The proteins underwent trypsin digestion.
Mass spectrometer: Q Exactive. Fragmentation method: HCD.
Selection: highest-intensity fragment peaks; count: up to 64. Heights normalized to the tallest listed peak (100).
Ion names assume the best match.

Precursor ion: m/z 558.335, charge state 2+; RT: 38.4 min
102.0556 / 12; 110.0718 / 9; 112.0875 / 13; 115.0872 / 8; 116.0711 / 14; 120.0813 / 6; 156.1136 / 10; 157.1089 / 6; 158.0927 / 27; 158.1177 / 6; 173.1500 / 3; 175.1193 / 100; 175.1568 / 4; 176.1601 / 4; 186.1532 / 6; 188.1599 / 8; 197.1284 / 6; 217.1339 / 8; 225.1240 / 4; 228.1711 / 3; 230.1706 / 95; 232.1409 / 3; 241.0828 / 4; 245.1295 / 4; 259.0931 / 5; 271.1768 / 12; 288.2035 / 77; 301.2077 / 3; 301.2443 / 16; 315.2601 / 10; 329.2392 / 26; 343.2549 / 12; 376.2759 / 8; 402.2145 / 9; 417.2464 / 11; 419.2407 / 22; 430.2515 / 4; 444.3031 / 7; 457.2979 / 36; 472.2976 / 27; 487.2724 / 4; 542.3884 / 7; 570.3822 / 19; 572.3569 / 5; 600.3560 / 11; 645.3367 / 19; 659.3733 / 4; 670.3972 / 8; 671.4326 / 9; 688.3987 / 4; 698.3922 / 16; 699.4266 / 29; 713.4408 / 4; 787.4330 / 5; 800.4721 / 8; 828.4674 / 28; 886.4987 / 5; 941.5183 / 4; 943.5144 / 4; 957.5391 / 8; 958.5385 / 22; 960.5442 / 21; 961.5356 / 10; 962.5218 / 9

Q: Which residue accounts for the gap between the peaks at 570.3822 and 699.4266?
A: Difference 129.0444, in line with glutamate (E) (residue mass 129.0426).

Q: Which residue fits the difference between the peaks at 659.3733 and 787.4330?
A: Measured gap 128.0597 versus residue mass 128.0586: a match to glutamine (Q).

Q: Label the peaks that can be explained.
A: {"y(1) +R": 175.12, "y(2) +L": 288.20, "y(3) +E": 417.25, "y(5) +LE": 659.37, "y(6) +Q": 787.43, "b(1) +[TMT6plex]-V": 329.24, "b(2) +Q": 457.30, "b(3) +L": 570.38, "b(4) +E": 699.43, "b(5) +E": 828.47, "y(1)-H2O": 157.11, "y(1)-NH3": 158.09, "y(2)-NH3": 271.18, "a(1)": 301.24, "a(3)": 542.39, "a(4)": 671.43, "a(5)": 800.47, "int. EE-H2O": 241.08, "int. EE": 259.09, "immonium E": 102.06, "immonium R-NH3": 112.09, "cleaved tag": 230.17}

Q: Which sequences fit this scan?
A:
- [TMT6plex]-VQLEELR (99%)

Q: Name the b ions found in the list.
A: b1, b2, b3, b4 and b5.